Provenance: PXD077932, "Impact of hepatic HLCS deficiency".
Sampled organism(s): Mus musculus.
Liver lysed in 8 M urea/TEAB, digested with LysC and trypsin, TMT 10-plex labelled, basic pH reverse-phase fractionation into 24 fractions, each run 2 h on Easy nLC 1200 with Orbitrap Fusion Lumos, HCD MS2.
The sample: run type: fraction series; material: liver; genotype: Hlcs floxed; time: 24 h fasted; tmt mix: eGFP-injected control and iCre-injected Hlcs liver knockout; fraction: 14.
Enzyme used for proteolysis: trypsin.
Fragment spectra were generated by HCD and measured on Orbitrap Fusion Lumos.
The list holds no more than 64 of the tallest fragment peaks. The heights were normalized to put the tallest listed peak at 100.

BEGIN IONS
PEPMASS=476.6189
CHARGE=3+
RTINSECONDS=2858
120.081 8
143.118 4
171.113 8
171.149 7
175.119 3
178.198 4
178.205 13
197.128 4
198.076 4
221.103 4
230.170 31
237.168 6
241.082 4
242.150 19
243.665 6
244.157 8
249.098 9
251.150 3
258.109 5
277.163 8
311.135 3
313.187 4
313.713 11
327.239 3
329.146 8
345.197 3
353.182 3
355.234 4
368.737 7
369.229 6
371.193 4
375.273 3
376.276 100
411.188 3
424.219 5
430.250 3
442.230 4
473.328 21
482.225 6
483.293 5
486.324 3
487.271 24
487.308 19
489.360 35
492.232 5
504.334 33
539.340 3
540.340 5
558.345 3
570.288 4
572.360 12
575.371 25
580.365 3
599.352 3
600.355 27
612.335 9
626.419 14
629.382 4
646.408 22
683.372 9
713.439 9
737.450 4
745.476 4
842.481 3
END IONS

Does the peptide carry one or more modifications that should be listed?
Yes. Mods: a TMT 6/10/11-plex tag on K12.

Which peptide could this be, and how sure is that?
LGALQEAVAAQK(+229.16), probability 99%

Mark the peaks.
a2 143.118
b2 171.113
whole tag 230.170
b3 242.150
y2-NH3²⁺ 244.157
QE internal 258.109
QEA-H2O internal 311.135
ALQ internal 313.187
a4 327.239
QEA internal 329.146
LQE-H2O internal 353.182
b4 355.234
LQE internal 371.193
y1 376.276
ALQE internal 442.230
b5 483.293
y2-H2O 486.324
y2-NH3 487.308
y2 504.334
y3-NH3 558.345
y3 575.371
b6 612.335
y4 646.408
b7 683.372
y5 745.476

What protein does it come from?
C-type lectin domain family 4 member F (Clec4f, P70194), residues 388 to 399.

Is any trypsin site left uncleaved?
Missed sites: 0.

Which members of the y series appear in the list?
y1, y2, y3, y4 and y5.

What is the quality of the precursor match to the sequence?
m/z (calc) = 476.6188; error = +0.1 ppm.